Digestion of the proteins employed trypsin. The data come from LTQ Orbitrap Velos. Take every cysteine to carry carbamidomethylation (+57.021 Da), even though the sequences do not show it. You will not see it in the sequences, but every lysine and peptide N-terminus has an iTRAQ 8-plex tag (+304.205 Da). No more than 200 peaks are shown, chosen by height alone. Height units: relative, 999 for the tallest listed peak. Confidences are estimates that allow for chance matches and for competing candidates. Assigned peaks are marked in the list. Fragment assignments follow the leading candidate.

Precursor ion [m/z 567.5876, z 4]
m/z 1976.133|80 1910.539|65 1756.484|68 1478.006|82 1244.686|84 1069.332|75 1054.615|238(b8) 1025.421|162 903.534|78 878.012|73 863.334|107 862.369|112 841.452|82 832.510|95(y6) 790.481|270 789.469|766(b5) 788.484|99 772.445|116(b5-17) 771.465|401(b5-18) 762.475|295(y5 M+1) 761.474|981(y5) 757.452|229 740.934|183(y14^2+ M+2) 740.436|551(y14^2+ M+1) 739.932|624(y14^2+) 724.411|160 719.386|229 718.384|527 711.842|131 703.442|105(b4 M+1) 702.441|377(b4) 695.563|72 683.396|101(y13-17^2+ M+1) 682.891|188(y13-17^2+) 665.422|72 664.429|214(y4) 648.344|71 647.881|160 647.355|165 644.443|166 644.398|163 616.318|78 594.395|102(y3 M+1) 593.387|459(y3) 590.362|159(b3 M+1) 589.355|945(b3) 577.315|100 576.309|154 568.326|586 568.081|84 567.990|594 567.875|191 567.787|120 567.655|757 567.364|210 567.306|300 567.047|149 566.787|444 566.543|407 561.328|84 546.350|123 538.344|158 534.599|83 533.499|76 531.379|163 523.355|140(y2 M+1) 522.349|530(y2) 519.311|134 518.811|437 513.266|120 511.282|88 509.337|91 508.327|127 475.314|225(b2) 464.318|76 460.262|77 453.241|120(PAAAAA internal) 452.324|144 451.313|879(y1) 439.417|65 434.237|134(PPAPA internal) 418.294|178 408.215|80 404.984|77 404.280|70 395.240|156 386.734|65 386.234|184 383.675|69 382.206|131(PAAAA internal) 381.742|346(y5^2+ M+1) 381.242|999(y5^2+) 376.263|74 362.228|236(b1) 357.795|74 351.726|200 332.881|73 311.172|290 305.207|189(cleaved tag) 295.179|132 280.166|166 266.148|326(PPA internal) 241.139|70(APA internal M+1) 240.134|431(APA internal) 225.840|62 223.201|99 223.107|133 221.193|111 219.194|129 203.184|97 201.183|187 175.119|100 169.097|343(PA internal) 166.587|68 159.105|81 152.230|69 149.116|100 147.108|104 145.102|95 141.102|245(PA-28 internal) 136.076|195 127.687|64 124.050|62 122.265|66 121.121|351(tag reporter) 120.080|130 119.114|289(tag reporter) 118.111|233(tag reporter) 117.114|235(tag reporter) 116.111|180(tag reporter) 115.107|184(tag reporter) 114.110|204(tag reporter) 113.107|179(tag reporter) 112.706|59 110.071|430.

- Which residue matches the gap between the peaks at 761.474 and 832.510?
  The two peaks differ by 71.036; this matches alanine (A), residue mass 71.037.

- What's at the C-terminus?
  K = lysine.

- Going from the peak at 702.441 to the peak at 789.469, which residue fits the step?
  The spacing of 87.028 matches serine (S), whose residue mass is 87.032.

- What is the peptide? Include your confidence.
  GLNLSPPAPAAAAAPAAAK
Confidence in the match: very high

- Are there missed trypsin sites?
  Zero.

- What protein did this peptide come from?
  Translation elongation factor EF1B beta/delta subunit guanine nucleotide exchange domain-containing protein (PTTT1_LOCUS23195, A0A8J9X2J4), residues 104 to 122.

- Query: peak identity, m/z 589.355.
  The peak at m/z 589.355 belongs to b3, i.e. the first 3 residues (GLN), charge 1+.

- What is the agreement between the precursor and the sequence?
  The error is -2.0 ppm, given a calculated m/z of 567.5887.